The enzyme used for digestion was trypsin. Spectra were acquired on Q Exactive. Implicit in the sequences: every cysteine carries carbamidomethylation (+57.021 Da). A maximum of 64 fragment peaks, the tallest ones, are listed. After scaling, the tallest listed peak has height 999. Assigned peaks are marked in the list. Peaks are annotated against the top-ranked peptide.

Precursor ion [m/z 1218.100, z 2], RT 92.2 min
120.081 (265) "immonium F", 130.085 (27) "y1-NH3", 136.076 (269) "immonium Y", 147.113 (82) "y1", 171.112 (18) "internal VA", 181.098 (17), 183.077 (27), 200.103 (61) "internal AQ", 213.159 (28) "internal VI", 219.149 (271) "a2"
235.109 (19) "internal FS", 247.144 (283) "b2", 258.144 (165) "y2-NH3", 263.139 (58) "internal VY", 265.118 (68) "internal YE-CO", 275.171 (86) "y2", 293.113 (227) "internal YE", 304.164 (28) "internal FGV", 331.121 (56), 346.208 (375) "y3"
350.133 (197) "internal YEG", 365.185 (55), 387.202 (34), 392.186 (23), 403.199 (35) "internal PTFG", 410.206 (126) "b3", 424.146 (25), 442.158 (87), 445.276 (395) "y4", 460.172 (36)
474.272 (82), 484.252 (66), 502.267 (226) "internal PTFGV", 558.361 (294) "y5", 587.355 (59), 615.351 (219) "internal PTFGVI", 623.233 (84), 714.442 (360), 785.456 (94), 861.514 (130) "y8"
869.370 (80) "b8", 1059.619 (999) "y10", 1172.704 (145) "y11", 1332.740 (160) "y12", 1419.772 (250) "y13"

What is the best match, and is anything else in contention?
FVYEGSADFSCLPTFGVIVAQK (prob. 99%)

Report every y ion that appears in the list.
y1, y2, y3, y4, y5, y8, y10, y11, y12 and y13.

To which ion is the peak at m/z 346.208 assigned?
Peak m/z 346.208 -> y3: the last 3 residues (AQK), charge 1+.